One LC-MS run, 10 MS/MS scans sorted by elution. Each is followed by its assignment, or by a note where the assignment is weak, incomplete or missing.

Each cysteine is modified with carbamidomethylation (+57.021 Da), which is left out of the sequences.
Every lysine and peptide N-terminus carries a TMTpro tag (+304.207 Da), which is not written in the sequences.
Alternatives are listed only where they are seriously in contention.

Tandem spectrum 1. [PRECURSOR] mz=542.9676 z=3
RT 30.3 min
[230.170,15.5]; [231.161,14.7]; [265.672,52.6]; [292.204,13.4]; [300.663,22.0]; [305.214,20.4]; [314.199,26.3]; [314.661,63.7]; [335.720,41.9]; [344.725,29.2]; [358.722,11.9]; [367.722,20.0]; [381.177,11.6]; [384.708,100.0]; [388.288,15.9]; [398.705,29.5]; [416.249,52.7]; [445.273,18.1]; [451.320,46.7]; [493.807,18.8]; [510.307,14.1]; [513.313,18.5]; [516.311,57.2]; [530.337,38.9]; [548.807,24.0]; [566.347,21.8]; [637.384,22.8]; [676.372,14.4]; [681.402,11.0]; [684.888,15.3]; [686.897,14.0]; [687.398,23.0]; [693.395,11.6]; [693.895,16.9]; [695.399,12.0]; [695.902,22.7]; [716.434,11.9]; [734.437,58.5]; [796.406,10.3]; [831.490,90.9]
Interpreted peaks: y1 +K = 451.320 | y2 +D = 566.347 | y3 +A = 637.384 | y4 +P = 734.437 | y4++ = 367.722 | y5 +P = 831.490 | y5++ = 416.249 | b1++ +R = 231.161 | b2++ +S[+79.9663] = 314.661 | b4 +PA = 796.406 | b4++ = 398.705 | b2-H3PO4 = 530.337 | b2-H3PO4++ = 265.672 | b3-H3PO4++ = 314.199 | prec-H3PO4+++ = 510.307 | internal-PPAD = 381.177 | intact tag = 305.214
Top hit: RS[+79.9663]PAPPADK (0.99)
Chemical formula: C56[13C]14H118N15[15N]4O22P

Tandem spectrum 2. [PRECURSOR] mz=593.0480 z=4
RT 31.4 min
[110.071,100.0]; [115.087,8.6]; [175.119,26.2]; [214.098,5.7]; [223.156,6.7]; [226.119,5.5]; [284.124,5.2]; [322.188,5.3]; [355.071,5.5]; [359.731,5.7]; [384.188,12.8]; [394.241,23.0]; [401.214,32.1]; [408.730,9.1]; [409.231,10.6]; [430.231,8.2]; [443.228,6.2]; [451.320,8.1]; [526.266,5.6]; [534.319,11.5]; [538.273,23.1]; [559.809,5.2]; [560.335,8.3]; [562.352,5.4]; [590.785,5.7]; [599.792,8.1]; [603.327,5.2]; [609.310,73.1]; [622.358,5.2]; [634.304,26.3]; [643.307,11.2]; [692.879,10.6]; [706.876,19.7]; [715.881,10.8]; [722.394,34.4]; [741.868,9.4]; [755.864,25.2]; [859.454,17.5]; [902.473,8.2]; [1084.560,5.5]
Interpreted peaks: y1 +R = 175.119 | y3 +PE = 401.214 | y4 +H = 538.273 | y5 +A = 609.310 | y6 +I = 722.394 | y7 +H = 859.454 | y7++ = 430.231 | y9 +PQ = 1084.560 | b3 +SGL = 562.352 | b4++ +R = 359.731 | b5++ +S[+79.9663] = 443.228 | b8++ +PSE = 599.792 | b9++ +S = 643.307 | b11++ +PQ = 755.864 | y3-NH3 = 384.188 | b5-H3PO4++ = 394.241 | b7-H2O++ = 526.266 | b8-H2O++ = 590.785 | b9-H2O++ = 634.304 | b11-H3PO4++ = 706.876 | internal-PQ = 226.119 | internal-HIA = 322.188 | imm. H = 110.071
Top hit: SGLRS[+79.9663]PSESPQHIAHPER (0.95)
Chemical formula: C91[13C]7H159N30[15N]2O34P

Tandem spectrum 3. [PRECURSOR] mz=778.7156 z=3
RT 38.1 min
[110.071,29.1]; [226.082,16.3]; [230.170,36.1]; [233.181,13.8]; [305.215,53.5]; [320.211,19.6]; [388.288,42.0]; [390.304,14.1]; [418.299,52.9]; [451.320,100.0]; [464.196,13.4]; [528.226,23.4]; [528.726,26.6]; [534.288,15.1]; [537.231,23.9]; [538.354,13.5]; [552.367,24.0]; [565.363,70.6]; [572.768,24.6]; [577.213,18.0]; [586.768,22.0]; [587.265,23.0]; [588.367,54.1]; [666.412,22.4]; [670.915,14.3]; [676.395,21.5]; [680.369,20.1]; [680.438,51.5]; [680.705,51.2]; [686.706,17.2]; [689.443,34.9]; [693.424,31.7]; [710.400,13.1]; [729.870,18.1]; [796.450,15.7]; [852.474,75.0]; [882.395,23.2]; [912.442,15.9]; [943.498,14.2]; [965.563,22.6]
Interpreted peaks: y1 +K = 451.320 | y2 +N = 565.363 | y3 +Q = 693.424 | b1 +I = 418.299 | b5 = 912.442 | y3-NH3 = 676.395 | b3-H3PO4 = 588.367 | b6-H3PO4 = 943.498 | a1 = 390.304 | intact tag = 305.215
Top hit: ITS[+79.9663]PEENENNQQNK as its M+1 isotope (0.90)
Chemical formula: C81[13C]14H156N23[15N]4O38P

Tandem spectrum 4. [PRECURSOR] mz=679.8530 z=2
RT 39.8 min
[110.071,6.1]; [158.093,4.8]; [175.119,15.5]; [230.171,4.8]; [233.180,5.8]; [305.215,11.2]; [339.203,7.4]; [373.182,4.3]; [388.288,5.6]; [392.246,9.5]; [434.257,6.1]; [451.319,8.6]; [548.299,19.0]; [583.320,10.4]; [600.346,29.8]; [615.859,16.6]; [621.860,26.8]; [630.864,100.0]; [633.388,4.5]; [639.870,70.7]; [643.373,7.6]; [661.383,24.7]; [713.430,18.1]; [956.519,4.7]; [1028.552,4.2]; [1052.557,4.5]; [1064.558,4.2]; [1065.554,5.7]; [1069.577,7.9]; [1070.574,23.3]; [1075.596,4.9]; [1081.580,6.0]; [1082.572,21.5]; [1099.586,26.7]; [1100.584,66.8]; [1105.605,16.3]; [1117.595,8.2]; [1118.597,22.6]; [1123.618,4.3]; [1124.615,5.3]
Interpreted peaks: y1 +R = 175.119 | y5 = 600.346 | y6 +L = 713.430 | b1 +S = 392.246 | y1-NH3 = 158.093 | y3-NH3 = 373.182 | y5-NH3 = 583.320 | b3-H3PO4 = 548.299 | b4-H3PO4 = 661.383 | prec-H3PO4++ = 630.864 | internal-PLQ = 339.203 | intact tag = 305.215
Top hit: SSS[+79.9663]LPLQSR (0.70); alternatively SS[+79.9663]SLPLQSR (0.30)

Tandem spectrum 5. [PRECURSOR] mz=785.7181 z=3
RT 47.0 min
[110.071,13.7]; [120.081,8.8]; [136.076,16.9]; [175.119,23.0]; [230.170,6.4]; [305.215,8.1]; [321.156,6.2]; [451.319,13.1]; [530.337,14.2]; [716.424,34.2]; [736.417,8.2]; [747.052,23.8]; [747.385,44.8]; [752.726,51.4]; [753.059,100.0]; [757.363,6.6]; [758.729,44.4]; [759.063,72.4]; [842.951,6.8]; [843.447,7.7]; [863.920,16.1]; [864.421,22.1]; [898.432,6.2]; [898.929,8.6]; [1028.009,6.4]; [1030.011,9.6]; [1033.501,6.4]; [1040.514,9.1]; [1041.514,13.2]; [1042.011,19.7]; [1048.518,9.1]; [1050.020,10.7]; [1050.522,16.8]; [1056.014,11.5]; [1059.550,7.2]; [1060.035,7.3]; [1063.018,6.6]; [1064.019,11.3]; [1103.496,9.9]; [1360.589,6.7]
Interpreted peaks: y1 +R = 175.119 | y6 = 757.363 | y9 +TNM = 1103.496 | y11 +QE = 1360.589 | y14++ +PLR = 863.920 | y2-NH3 = 321.156 | y15-H3PO4++ = 898.432 | b2-H3PO4 = 530.337 | b12-H3PO4++ = 842.951 | prec-H3PO4+++ = 752.726 | imm. F = 120.081 | imm. Y = 136.076 | intact tag = 305.215 | prec-H3PO4+++ M+1 = 753.059 | b12-H3PO4++ M+1 = 843.447 | y14++ M+1 = 864.421 | y15-H3PO4++ M+1 = 898.929
Top hit: RS[+79.9663]PLRQETNMANFSYR as its M+1 isotope (0.90)
Chemical formula: C91[13C]7H158N29[15N]2O32PS

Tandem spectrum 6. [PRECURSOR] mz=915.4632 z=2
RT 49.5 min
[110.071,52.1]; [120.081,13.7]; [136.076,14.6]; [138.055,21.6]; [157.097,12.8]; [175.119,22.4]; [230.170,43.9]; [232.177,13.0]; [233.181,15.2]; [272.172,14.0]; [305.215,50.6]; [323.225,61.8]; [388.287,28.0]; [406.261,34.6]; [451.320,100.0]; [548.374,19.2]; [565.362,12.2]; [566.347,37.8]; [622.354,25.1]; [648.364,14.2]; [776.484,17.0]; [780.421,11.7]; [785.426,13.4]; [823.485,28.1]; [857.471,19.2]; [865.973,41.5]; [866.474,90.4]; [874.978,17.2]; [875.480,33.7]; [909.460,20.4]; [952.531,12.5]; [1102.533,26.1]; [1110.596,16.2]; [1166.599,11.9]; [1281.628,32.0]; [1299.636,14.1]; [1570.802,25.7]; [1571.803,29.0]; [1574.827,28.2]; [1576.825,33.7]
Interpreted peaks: y1 +K = 451.320 | y2 +D = 566.347 | y5 +GTV = 823.485 | y6 +E = 952.531 | y8 +SA = 1110.596 | b1 +T = 406.261 | b3-H3PO4 = 622.354 | b5-H3PO4 = 780.421 | b6-H3PO4 = 909.460 | b9-H3PO4 = 1166.599 | b10-H3PO4 = 1281.628 | prec-H3PO4++ = 866.474 | imm. F = 120.081 | intact tag = 305.215
Top hit: TFS[+79.9663]SAEGTVDK (0.98)
Chemical formula: C64[13C]14H127N14[15N]4O29P

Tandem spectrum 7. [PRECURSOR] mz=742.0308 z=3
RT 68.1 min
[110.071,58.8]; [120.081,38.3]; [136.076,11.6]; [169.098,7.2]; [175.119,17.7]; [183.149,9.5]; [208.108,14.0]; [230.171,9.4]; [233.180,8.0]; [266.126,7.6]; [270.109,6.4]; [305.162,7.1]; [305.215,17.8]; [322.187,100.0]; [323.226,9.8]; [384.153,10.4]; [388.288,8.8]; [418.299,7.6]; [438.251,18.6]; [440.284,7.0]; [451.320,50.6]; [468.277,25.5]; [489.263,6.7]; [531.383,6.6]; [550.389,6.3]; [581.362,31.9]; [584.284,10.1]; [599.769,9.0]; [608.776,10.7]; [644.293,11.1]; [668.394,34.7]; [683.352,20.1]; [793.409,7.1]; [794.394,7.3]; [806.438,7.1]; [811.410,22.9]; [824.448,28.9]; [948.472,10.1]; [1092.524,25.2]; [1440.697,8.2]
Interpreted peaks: y1 +R = 175.119 | y2 +F = 322.187 | y4 +FD = 584.284 | y5 +V = 683.352 | y6 +Q = 811.410 | y7 +H = 948.472 | y9 +GS = 1092.524 | b1 +Y = 468.277 | b2 +I = 581.362 | b3 +S = 668.394 | y2-NH3 = 305.162 | b5-H3PO4 = 824.448 | a1 = 440.284 | internal-HQ = 266.126 | imm. H = 110.071 | imm. F = 120.081 | imm. Y = 136.076 | intact tag = 305.215
Top hit: YISSS[+79.9663]PLGSHQVFDFR (0.75); alternatively YISS[+79.9663]SPLGSHQVFDFR (0.20)

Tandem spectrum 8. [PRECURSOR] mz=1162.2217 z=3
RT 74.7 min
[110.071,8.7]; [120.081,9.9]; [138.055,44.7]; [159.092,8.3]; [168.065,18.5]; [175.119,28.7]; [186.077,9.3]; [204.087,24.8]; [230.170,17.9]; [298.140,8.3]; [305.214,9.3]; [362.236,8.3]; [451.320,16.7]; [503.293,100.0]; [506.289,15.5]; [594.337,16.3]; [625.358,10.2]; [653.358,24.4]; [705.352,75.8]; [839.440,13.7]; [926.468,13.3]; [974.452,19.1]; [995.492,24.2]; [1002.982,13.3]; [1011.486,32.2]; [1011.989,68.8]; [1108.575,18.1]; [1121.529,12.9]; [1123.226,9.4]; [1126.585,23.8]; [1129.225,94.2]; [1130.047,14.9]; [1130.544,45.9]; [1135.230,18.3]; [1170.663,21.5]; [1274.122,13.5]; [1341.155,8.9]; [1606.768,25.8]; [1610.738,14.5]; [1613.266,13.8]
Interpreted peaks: y1 +R = 175.119 | y4 +SLQ = 503.293 | y6 +SD = 705.352 | y9 +PGD = 974.452 | y10 +F = 1121.529 | y15 = 1610.738 | y19++ = 1011.486 | b1 +G = 362.236 | b3 +GS = 506.289 | b4 +F = 653.358 | b5 +W = 839.440 | b6 +S = 926.468 | b8 +SI = 1126.585 | y19-NH3++ = 1002.982 | y22-H3PO4++ = 1130.047 | b7-H2O = 995.492 | b8-H2O = 1108.575 | a4 = 625.358 | imm. F = 120.081 | imm. W = 159.092 | intact tag = 305.214 | y19++ M+1 = 1011.989 | y22-H3PO4++ M+1 = 1130.544
Top hit: GGSFWSSIPAS[+79.9663]PASRPGSFTFPGDSDSLQR as its M+2 isotope (0.90)
Chemical formula: C145[13C]7H226N39[15N]2O51P

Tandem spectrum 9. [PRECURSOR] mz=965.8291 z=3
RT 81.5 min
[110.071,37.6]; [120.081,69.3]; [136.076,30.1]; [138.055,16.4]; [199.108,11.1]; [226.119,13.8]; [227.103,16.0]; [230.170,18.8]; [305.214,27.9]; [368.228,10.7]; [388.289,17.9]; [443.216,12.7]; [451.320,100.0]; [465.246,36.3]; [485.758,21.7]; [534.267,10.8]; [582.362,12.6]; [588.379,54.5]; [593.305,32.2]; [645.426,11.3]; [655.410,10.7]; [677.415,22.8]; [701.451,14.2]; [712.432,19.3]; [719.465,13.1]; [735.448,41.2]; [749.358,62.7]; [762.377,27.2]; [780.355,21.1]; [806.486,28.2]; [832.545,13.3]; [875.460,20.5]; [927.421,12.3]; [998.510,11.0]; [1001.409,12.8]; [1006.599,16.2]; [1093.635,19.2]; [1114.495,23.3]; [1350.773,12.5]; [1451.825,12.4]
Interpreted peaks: y1 +K = 451.320 | y2 +H = 588.379 | y3 +F = 735.448 | y3++ = 368.228 | y4 +A = 806.486 | y6 +SL = 1006.599 | y7 +S = 1093.635 | y10 +GSL = 1350.773 | y11 +T = 1451.825 | b1 +C = 465.246 | b2 +Q = 593.305 | b6 = 1001.409 | b7 +I = 1114.495 | b4-H3PO4 = 749.358 | imm. H = 110.071 | imm. F = 120.081 | intact tag = 305.214
Top hit: CQSS[+79.9663]PGISELTGSLSSLAFHK as its M+1 isotope (0.80); alternatively CQS[+79.9663]SPGISELTGSLSSLAFHK as its M+1 isotope (0.15)

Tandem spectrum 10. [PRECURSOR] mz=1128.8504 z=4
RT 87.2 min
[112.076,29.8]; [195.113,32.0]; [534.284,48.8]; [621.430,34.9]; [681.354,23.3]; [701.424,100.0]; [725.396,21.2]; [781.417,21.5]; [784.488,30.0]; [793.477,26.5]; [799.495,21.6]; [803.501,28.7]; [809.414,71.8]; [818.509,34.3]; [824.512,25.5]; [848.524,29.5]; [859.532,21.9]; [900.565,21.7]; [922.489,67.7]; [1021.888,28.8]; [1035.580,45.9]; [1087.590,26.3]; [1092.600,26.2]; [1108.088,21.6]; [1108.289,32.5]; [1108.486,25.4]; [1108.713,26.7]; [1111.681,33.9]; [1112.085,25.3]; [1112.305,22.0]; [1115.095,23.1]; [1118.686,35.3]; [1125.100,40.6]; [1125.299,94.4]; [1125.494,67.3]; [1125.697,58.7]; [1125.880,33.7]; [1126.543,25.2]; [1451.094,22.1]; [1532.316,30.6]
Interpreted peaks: y3 +LGK = 621.430 | y5 +GD = 793.477 | y10++ = 701.424 | y17++ = 1087.590 | y17+++ = 725.396 | y25++ = 1532.316 | y25+++ = 1021.888 | b2 +ND = 534.284 | b3 +F = 681.354 | b4 +Q = 809.414 | b5 +L = 922.489 | b6 +I = 1035.580 | b7 +G = 1092.600 | a4 = 781.417
Top hit: NDFQLIGIQDGYLSLLQDSGEVREDLRLPEGDLGK as its M+1 isotope (0.60); alternatively NDFQLIGIQ[+0.9840]DGYLSLLQDSGEVREDLRLPEGDLGK (0.20); alternatively NDFQLIGIQDGYLSLLQ[+0.9840]DSGEVREDLRLPEGDLGK (0.05)

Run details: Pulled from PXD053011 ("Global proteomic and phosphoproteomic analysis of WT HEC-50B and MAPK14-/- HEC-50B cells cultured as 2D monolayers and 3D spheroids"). Derived from Homo sapiens. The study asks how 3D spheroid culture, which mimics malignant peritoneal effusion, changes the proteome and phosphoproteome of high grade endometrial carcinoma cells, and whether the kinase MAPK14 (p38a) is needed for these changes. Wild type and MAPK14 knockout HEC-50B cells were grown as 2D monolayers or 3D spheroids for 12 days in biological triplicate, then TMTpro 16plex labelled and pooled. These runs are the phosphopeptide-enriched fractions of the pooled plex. Sample details: strain: HEC-50B; material: cells; time: 12 days culture; extract: phosphopeptides (Fe-NTA enrichment); mixed conditions: wild type and MAPK14 knockout, 2D monolayer and 3D spheroid; fraction: 2. Peptides were produced with trypsin as the protease. Precursors were fragmented using HCD; instrument: Orbitrap Exploris 480.